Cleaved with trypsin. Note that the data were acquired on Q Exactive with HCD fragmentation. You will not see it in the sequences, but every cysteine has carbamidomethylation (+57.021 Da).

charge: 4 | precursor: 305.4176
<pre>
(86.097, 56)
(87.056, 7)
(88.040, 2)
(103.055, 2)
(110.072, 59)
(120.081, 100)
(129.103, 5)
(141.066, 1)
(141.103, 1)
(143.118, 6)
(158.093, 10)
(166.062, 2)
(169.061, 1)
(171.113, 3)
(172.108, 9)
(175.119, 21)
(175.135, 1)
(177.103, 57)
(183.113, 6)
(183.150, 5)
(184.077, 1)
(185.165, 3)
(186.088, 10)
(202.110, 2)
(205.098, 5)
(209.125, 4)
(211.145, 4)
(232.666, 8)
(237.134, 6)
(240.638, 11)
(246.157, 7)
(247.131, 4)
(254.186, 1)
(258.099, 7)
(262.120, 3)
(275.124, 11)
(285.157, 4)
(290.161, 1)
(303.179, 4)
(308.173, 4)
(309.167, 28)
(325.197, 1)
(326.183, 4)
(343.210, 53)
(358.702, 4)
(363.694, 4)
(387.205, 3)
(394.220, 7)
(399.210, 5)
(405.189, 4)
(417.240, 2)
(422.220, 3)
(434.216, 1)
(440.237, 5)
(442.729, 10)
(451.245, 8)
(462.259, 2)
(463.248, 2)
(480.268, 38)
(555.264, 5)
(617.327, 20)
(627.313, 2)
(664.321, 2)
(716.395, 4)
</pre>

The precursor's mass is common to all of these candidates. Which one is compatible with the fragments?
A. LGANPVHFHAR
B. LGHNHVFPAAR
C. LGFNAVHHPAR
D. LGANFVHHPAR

C

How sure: confident
Peak annotations:
| m/z | ion |
|---|---|
| 86.097 | imm L/I |
| 87.056 | imm N |
| 110.072 | imm H |
| 120.081 | imm F |
| 143.118 | a2 |
| 158.093 | y1-NH3 |
| 171.113 | b2 |
| 172.108 | y3^2+ |
| 175.119 | y1 |
| 177.103 | int(GF-CO) |
| 186.088 | int(NA) |
| 205.098 | int(GF) |
| 237.134 | int(VH) |
| 240.638 | y4^2+ |
| 246.157 | y2 |
| 247.131 | int(HH-CO) |
| 262.120 | int(FN) |
| 275.124 | int(HH) |
| 285.157 | int(NAV) |
| 308.173 | int(AVH) |
| 309.167 | y5^2+ |
| 325.197 | y3-H2O |
| 326.183 | y3-NH3 |
| 343.210 | y3 |
| 358.702 | y6^2+ |
| 394.220 | y7^2+ |
| 442.729 | y8-NH3^2+ |
| 451.245 | y8^2+ |
| 462.259 | y4-H2O |
| 480.268 | y4 |
| 617.327 | y5 |
| 716.395 | y6 |